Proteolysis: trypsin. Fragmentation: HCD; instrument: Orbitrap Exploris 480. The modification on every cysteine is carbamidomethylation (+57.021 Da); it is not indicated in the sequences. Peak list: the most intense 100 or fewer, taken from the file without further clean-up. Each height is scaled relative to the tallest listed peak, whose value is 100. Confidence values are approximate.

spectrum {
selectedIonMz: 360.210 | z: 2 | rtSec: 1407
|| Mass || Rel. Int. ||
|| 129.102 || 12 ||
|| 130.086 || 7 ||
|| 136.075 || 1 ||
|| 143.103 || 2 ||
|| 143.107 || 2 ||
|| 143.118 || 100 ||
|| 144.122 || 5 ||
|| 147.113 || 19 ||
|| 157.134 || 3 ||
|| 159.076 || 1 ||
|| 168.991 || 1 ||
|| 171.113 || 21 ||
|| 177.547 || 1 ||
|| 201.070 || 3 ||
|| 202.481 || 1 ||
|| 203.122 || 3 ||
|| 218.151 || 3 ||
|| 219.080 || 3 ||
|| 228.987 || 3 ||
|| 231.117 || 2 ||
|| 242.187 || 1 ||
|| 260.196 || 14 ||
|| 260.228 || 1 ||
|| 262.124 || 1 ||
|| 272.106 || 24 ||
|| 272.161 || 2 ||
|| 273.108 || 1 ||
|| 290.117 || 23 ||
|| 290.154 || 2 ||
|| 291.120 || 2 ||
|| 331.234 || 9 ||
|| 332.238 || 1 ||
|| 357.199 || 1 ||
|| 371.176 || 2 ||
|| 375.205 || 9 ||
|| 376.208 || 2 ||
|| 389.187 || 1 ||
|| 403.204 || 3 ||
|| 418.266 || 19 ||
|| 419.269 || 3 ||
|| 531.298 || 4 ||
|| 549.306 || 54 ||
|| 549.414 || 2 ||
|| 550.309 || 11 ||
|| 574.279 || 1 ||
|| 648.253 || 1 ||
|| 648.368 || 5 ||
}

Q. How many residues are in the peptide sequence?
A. The peptide is 7 residues long.

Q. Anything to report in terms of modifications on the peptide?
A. Nope.

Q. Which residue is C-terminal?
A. Lysine, K.

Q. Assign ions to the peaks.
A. y(1) +K at 147.113; y(2) +I at 260.196; y(3) +A at 331.234; y(4) +S at 418.266; y(5) +M at 549.306; y(6) +V at 648.368; b(2) +AV at 171.113; b(4) +MS at 389.187; y(1)-18 at 129.102; y(1)-17 at 130.086; y(2)-18 at 242.187; y(5)-18 at 531.298; b(4)-18 at 371.176; a(2) at 143.118; int. SA at 159.076; int. MS-18 at 201.070; int. VM-28 at 203.122; int. MS at 219.080; int. VM at 231.117; int. MSA-18 at 272.106; int. SAI at 272.161; int. MSA at 290.117; int. MSAI at 403.204; a(2) M+1 at 144.122; int. MSA-18 M+1 at 273.108; int. MSA M+1 at 291.120; y(3) M+1 at 332.238; y(4) M+1 at 419.269; y(5) M+1 at 550.309

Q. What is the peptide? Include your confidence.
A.
#1 AVMSAIK [0.99]

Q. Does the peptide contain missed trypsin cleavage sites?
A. None were missed.

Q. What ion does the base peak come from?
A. m/z 143.118 is assigned as a(2), that is, the first 2 residues (AV), charge 1+, minus CO.